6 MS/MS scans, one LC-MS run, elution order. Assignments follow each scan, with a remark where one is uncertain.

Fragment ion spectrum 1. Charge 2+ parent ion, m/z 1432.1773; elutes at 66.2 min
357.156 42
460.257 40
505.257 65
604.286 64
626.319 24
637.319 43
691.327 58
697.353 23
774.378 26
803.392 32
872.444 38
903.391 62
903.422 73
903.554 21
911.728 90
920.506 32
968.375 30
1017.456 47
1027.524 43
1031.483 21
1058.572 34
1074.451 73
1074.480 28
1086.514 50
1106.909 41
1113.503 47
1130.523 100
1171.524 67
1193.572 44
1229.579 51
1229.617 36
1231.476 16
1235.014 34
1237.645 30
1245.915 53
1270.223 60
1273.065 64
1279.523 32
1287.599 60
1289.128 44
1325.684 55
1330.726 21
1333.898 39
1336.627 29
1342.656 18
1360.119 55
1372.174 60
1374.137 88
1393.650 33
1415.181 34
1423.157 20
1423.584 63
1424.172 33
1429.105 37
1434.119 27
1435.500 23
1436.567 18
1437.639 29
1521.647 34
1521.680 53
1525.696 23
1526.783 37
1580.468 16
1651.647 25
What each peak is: y_5 = 505.257, y_7 = 691.327, y_9 = 903.391, y_10 = 1017.456, y_11 = 1074.480, y_13 = 1336.627, y_15 = 1521.680, y_20++ = 1031.483, b_10 = 1130.523, b_11 = 1229.579, b_12 = 1342.656, b_3-H2O = 357.156, b_10-NH3 = 1113.503, p-H2O++ = 1423.157
First choice: C[+71.0371]ISEVQAN[+0.9840]NVVLGQYVGNPDGEGEATK
Conf.: 50%
Other candidates: C[+71.0371]ISEVQANN[+0.9840]VVLGQYVGNPDGEGEATK (25%); C[+71.0371]ISEVQ[+0.9840]ANNVVLGQYVGNPDGEGEATK (10%)
From protein: Glucose-6-phosphate 1-dehydrogenase (G6PD, P11413)
Residues: 294-320

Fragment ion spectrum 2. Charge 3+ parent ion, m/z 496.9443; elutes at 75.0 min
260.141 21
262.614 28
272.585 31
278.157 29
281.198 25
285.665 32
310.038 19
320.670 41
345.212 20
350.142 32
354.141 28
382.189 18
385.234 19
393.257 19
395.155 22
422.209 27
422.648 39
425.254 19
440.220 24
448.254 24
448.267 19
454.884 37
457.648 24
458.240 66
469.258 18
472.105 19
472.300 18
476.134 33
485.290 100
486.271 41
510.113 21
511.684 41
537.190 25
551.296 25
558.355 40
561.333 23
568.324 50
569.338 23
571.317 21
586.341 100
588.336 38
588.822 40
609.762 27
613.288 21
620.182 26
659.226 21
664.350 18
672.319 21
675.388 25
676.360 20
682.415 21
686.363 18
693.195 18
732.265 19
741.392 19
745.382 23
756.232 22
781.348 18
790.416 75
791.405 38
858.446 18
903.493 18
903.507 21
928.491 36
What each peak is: y_2 = 278.157, y_4 = 448.254, y_5 = 561.333, y_6 = 675.388, y_7 = 790.416, y_8 = 903.493, b_4 = 485.290, b_5 = 586.341, b_8 = 928.491, y_2-H2O = 260.141, b_5-H2O = 568.324, int(GWLT) = 458.240
First choice: KGWLTIN[+0.9840]NIGIMK
Conf.: 85%
Other candidates: KGWLTINN[+0.9840]IGIMK (15%)
Theoretical neutral mass: 1487.8170 Da
From protein: Dynamin-1 (DNM1, Q05193)
Residues: 523-535

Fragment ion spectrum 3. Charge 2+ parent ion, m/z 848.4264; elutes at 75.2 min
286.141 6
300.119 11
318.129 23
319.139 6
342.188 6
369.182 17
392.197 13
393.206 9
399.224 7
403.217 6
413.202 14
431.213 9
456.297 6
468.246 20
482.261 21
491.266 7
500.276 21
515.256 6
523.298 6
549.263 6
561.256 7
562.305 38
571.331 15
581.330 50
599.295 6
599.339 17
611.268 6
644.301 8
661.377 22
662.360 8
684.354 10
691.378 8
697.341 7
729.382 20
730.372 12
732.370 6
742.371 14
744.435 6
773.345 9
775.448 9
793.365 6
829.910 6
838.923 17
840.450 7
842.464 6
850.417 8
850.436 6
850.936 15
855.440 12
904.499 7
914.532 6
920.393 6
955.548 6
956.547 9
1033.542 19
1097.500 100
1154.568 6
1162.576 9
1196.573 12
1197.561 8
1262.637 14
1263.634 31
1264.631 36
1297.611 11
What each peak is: y_9 = 1097.500, y_9++ = 549.263, y_10 = 1196.573, y_11 = 1297.611, b_3 = 286.141, b_4 = 399.224, b_5 = 500.276, b_6 = 599.339, y_12-NH3++ = 697.341, b_5-H2O = 482.261, b_6-H2O = 581.330
First choice: N[+0.9840]AVITVPAYFNDSQR
Conf.: 60%

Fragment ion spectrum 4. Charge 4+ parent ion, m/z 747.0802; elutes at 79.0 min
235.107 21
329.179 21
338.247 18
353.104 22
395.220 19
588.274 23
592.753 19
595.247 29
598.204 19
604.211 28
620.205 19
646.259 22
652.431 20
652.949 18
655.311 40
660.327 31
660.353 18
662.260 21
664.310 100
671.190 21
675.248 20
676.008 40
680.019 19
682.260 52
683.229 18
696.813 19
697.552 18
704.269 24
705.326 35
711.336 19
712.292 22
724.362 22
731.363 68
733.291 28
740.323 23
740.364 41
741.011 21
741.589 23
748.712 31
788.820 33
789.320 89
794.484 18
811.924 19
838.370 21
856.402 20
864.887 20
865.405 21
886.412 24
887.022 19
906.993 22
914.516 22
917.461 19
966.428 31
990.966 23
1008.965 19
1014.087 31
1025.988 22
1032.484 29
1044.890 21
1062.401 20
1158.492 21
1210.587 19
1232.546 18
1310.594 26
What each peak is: y_5 = 660.327, y_6 = 731.363, y_14++ = 788.820, y_15++ = 838.370, b_8 = 886.412, b_11 = 1310.594, y_12-NH3++ = 682.260
First choice: LLSQEEGEYFNVPVPPEGSEANEELR with an iron(III) ion in place of three protons (+52.911 Da); the site is not settled
Conf.: 40%

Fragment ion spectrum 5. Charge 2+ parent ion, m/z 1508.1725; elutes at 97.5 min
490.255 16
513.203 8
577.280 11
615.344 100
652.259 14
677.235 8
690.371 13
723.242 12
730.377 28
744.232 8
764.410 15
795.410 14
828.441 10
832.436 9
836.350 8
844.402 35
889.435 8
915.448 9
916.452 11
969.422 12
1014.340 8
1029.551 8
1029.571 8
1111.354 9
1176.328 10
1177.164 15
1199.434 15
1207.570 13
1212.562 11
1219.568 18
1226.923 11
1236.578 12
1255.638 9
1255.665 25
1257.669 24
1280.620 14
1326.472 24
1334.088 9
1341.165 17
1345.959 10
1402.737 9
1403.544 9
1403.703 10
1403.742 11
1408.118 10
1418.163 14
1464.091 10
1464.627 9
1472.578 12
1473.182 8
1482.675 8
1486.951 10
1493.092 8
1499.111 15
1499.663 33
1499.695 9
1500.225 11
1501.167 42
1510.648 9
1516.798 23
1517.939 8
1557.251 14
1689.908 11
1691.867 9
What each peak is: y_5 = 615.344, y_6 = 730.377, y_7 = 844.402, y_8 = 915.448, y_11 = 1255.665, y_12 = 1402.737, y_25++ = 1464.627, b_6 = 723.242, b_12 = 1326.472, p-NH3++ = 1499.663, y_12 isotope = 1403.742
First choice: SDFEEN[+0.9840]GSMDNVC[+71.0371]LFLNLANDPTIER
Conf.: 80%

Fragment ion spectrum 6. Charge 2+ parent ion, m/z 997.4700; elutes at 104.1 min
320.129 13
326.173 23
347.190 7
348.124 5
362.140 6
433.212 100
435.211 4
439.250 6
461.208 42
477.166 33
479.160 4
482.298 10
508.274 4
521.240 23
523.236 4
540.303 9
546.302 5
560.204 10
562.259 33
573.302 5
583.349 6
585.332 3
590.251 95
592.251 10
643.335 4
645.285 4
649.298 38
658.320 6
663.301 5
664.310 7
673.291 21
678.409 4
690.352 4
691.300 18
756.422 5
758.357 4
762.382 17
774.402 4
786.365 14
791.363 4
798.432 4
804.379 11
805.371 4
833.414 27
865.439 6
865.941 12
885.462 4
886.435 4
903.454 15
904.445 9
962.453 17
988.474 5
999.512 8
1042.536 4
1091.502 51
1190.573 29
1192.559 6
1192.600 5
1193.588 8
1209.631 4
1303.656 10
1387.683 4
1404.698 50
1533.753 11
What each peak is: y_3 = 347.190, y_4 = 521.240, y_5 = 649.298, y_6 = 762.382, y_7 = 833.414, y_8 = 962.453, y_9 = 1091.502, y_10 = 1190.573, y_11 = 1303.656, y_12 = 1404.698, y_13 = 1533.753, y_15++ = 865.439, b_3 = 362.140, b_4 = 461.208, b_5 = 590.251, b_6 = 691.300, b_7 = 804.379, b_8 = 903.454, y_11-H2O++ = 643.335, y_12-NH3 = 1387.683, y_13-H2O++ = 758.357, b_6-H2O = 673.291, b_7-H2O = 786.365, a_4 = 433.212, a_5 = 562.259, a_6 = 663.301, p-H2O++ = 988.474, int(PVE) = 326.173, int(C[+47.9847]PV) = 348.124, int(C[+47.9847]PVE) = 477.166, int(PVETL) = 540.303, y_15++ isotope = 865.941
First choice: IC[+47.9847]PVETLVEEAIQC[+71.0371]AEK
Conf.: 90%
Theoretical neutral mass: 1992.9384 Da
From protein: Enoyl-CoA hydratase, mitochondrial (ECHS1, P30084)
Residues: 212-228

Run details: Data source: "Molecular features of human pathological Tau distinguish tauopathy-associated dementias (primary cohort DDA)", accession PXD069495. Sample organism: Homo sapiens. The sample: material: cerebral cortex; clinical group: chronic traumatic encephalopathy; extract: sarkosyl-insoluble fraction. Proteins were proteolysed with trypsin. Instrument = timsTOF Pro.